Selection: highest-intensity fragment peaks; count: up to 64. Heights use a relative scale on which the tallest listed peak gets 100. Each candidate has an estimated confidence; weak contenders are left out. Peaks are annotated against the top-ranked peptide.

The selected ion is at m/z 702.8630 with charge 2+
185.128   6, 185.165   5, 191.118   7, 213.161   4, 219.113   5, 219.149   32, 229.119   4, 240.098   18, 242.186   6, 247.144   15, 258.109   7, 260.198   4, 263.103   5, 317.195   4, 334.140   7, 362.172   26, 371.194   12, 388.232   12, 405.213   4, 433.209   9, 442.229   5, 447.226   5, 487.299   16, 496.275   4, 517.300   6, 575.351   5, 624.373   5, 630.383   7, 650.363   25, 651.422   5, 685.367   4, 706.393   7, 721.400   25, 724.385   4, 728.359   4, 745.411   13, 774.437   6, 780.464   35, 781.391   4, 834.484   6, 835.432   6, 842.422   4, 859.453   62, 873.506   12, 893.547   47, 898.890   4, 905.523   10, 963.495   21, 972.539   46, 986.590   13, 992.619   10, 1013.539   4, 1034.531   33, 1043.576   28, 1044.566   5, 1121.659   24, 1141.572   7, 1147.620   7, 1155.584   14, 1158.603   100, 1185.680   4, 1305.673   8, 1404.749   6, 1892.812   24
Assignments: 240.10 = b2-H2O, 258.11 = b2, 371.19 = b3, 442.23 = b4, 575.35 = y5, 706.39 = y6, 835.43 = y7, 963.50 = y8, 1034.53 = y9, 1147.62 = y10
Best match: (+42.01)-SQIAQEMTVSLR (90%)
Precursor error: +2.5 ppm; Matched intensity: 14%; Bond coverage: 6 of 11; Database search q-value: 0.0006; Taxon: Saccharomyces cerevisiae; Neutral mass: 1403.711 Da; Residues the ladder does not order: S1-Q2, T8-R12

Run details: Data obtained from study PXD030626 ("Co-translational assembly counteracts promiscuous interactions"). The origin of the sample is Saccharomyces cerevisiae. The sample: material: affinity pull-down eluate. Peptides were generated by digestion with trypsin. MS used: Orbitrap Fusion Lumos. The peak lists were processed by MaxQuant, which moves fragments of known charge to their 1+ m/z.